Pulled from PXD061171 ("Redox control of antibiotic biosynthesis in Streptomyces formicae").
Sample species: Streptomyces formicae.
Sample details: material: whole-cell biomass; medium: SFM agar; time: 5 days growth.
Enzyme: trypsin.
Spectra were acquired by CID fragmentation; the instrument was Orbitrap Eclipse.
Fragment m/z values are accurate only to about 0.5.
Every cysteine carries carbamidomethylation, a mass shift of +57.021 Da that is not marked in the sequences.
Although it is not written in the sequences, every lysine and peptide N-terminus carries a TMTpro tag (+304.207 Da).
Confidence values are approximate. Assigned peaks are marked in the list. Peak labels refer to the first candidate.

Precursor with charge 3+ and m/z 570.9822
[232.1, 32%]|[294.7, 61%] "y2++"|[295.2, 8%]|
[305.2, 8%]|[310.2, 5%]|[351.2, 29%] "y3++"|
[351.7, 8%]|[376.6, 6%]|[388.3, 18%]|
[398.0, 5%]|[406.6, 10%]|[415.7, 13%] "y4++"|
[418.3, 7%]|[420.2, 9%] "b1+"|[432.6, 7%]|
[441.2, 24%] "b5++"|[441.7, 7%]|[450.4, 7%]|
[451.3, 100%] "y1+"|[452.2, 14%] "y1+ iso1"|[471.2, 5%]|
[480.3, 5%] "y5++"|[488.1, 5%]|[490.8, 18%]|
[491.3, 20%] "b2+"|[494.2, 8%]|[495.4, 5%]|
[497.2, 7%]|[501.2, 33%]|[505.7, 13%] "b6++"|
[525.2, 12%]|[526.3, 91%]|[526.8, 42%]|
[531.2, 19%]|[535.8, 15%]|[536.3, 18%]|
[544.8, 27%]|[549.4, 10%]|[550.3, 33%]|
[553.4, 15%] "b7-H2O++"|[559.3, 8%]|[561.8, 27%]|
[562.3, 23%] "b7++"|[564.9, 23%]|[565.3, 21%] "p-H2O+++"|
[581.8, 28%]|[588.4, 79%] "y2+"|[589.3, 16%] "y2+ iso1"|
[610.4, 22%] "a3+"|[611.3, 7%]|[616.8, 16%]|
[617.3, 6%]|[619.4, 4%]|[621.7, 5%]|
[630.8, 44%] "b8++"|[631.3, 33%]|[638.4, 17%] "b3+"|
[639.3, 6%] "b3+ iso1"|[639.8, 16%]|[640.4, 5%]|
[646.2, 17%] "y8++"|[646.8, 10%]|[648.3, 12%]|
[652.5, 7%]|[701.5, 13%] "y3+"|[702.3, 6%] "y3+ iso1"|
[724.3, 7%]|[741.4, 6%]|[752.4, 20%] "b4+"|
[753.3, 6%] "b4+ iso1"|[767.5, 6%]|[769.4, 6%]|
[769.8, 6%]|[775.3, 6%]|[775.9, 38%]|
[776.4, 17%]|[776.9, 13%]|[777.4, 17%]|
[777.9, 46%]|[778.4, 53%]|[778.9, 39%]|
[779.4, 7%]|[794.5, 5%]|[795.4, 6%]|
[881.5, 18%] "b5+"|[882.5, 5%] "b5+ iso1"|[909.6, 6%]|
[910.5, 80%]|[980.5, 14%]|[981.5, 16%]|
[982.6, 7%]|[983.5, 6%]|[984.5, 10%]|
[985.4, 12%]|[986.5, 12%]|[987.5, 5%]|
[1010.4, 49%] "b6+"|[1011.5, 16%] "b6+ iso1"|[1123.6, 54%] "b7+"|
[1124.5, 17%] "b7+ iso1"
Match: DAFNEELHK, 99%
Precursor mass error: +0.8 ppm | Explained intensity: 40% | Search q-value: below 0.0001 | Protein match: Amino acid ABC transporter, periplasmic amino acid-binding protein (KY5_2972, A0A291Q865) | Protein positions: 264-272 | Organism: Streptomyces formicae